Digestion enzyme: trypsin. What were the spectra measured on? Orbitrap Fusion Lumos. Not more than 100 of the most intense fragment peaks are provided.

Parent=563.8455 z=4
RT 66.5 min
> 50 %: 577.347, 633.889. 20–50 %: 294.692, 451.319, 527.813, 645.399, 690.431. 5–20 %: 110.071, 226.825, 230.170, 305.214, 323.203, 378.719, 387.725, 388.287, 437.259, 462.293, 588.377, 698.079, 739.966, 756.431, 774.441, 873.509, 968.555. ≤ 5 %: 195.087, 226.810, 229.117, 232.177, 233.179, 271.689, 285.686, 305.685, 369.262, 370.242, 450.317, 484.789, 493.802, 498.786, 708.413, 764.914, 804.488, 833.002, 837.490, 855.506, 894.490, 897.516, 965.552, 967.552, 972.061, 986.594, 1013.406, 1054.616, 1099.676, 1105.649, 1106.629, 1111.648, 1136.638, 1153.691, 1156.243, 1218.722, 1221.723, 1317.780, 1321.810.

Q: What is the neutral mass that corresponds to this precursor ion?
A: Take the m/z, subtract 1.00728, multiply what remains by 4, and you get 2251.353 Da.

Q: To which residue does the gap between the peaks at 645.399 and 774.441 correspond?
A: gap=129.042; residue=glutamate (E); residue mass=129.043

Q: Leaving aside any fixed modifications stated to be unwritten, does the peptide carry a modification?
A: Yes, the peptide is modified: a TMTpro tag on the N-terminus, a TMTpro tag on K1 and a TMTpro tag on K12.

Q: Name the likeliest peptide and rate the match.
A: [TMTpro]-K[TMTpro]GEMVLIVEGHK[TMTpro] (99%)

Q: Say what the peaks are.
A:
- 110.071: H immonium
- 195.087: internal-GH
- 229.117: internal-VE
- 294.692: y2^2+
- 305.214: tag ion
- 323.203: y3^2+
- 369.262: b1^2+
- 378.719: y4-H2O^2+
- 387.725: y4^2+
- 437.259: y5^2+
- 451.319: y1
- 462.293: b3^2+
- 493.802: y6^2+
- 527.813: b4^2+
- 577.347: b5^2+
- 588.377: y2
- 633.889: b6^2+
- 645.399: y3
- 690.431: b7^2+
- 739.966: b8^2+
- 756.431: y4-H2O
- 774.441: y4
- 804.488: b9^2+
- 833.002: b10^2+
- 855.506: y5-H2O
- 873.509: y5
- 986.594: y6
- 1054.616: b4
- 1099.676: y7
- 1153.691: b5

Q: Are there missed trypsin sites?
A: 1, on the C-terminal side of K1.

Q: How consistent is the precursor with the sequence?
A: That is an error of -0.7 ppm, since the calculated m/z is 563.8459.

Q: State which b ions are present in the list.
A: b1, b3, b4, b5, b6, b7, b8, b9 and b10.

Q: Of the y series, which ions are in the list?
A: y1, y2, y3, y4, y5, y6 and y7.